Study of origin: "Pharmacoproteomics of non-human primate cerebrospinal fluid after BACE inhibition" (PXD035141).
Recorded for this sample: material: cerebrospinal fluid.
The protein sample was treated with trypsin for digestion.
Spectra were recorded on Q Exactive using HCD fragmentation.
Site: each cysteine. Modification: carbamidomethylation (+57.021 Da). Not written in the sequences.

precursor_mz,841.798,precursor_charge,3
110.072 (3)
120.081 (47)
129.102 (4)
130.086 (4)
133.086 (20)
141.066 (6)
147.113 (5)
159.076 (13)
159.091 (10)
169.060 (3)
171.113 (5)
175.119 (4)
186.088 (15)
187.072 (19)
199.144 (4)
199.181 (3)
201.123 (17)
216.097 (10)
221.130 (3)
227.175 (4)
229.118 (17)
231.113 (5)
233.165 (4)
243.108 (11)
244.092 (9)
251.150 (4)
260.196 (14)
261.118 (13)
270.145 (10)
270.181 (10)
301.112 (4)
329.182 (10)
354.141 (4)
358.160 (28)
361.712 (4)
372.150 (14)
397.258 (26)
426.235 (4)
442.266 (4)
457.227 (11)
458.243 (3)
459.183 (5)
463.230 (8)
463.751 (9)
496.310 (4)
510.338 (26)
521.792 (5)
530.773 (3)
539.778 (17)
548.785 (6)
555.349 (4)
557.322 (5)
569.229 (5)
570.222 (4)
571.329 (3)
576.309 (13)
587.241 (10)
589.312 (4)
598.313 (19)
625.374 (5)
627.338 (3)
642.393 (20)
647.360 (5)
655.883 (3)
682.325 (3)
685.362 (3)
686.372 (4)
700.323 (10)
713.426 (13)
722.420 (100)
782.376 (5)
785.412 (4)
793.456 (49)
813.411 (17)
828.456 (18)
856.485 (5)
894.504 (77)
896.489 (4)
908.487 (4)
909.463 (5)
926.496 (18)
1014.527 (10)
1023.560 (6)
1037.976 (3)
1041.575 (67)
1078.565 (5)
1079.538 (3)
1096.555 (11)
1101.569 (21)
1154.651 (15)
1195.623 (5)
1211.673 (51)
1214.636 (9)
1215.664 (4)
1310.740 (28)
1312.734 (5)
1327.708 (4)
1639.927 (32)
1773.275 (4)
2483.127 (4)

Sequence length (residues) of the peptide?
Residue count: 24.

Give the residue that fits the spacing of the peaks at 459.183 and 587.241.
Spacing 128.058 -> glutamine (Q), residue mass 128.059.

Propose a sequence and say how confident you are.
ADGQSQLLLSTVVGLFTAPDLHLK, firm

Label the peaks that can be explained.
147.113 (y1), 260.196 (y2), 397.258 (y3), 510.338 (y4), 625.374 (y5), 722.420 (y6), 361.712 (y6++), 793.456 (y7), 894.504 (y8), 1041.575 (y9), 1154.651 (y10), 1211.673 (y11), 1310.740 (y12), 655.883 (y12++), 187.072 (b2), 244.092 (b3), 372.150 (b4), 459.183 (b5), 587.241 (b6), 700.323 (b7), 813.411 (b8), 926.496 (b9), 129.102 (y1-H2O), 130.086 (y1-NH3), 1023.560 (y9-H2O), 647.360 (y12-NH3++), 169.060 (b2-H2O), 354.141 (b4-H2O), 569.229 (b6-H2O), 570.222 (b6-NH3), 682.325 (b7-H2O), 908.487 (b9-H2O), 909.463 (b9-NH3), 1096.555 (b11-H2O), 1195.623 (b12-H2O), 159.076 (a2), 216.097 (a3), 785.412 (a8), 171.113 (int GL), 186.088 (int GQ), 199.144 (int VV), 199.181 (int LL-CO), 201.123 (int LS), 227.175 (int LL), 229.118 (int DL), 251.150 (int LH), 270.145 (int TAP), 270.181 (int VGL), 301.112 (int DGQ), 329.182 (int SQL), 442.266 (int SQLL), 463.230 (int PDLH), 110.072 (immonium H), 120.081 (immonium F)

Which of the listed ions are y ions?
y1, y2, y3, y4, y5, y6, y7, y8, y9, y10, y11 and y12.